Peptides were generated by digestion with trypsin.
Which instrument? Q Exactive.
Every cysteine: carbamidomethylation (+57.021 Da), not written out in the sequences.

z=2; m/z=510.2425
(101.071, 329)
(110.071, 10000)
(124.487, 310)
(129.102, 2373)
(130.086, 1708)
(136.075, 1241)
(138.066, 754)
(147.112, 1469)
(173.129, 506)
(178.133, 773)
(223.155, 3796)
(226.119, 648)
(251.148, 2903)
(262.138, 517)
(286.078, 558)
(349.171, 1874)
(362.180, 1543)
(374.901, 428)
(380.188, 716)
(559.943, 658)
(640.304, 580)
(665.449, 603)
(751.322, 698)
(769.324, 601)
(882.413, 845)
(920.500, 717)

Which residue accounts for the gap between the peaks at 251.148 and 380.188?
The two peaks differ by 129.040; this matches glutamate (E), residue mass 129.043.

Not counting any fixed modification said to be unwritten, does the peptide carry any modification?
No modification to report.

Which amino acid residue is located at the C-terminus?
Lysine, symbol K.

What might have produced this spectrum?
HLEYQSDK
P(correct): 0.99
Other contenders: none found

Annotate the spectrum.
imm. Q = 101.071 | imm. H = 110.071 | y1-18 = 129.102 | y1-17 = 130.086 | imm. Y = 136.075 | y1 = 147.112 | a2 = 223.155 | b2 = 251.148 | y2 = 262.138 | y3 = 349.171 | b3-18 = 362.180 | b3 = 380.188 | y5 = 640.304 | y6-18 = 751.322 | y6 = 769.324 | y7 = 882.413

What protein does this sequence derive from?
Elongation factor Tu (tuf, A0A1I3L493, Treponema bryantii), residues 67 to 74; number of other genes with the same peptide: 3.

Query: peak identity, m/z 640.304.
m/z 640.304 is due to y5, that is, the last 5 residues (YQSDK), charge 1+.

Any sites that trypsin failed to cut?
No, none.

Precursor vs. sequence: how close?
We calculate m/z 510.2433, so the error is -1.5 ppm.